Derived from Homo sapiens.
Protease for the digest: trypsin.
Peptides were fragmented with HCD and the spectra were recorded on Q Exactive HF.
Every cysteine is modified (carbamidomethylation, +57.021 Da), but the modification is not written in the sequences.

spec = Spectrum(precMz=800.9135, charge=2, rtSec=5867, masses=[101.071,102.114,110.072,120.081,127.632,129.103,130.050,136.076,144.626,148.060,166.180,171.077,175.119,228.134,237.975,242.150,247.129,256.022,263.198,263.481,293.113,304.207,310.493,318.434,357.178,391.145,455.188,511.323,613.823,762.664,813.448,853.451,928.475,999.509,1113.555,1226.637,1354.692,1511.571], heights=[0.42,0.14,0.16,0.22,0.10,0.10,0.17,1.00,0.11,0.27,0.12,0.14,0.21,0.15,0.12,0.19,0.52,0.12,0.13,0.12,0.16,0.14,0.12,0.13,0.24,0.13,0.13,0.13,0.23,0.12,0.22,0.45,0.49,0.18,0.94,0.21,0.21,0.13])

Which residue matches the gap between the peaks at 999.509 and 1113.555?
The step is 114.046; asparagine (N) has residue mass 114.043 and matches it.

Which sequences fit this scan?
1. RLVSELDDANLQVE, near certain

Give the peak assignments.
148.06 → y1 +E
247.13 → y2 +V
813.45 → b7
928.48 → b8 +D
999.51 → b9 +A
1113.56 → b10 +N
1226.64 → b11 +L
613.82 → b11++
1354.69 → b12 +Q
130.05 → y1-H2O
357.18 → y3-H2O
228.13 → int NL
242.15 → int LQ
101.07 → immonium Q

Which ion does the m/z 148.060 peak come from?
It is y1 at m/z 148.060: the last residue (E), charge 1+.

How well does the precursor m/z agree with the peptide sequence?
The m/z calculates to 800.9125, so the error is +1.3 ppm.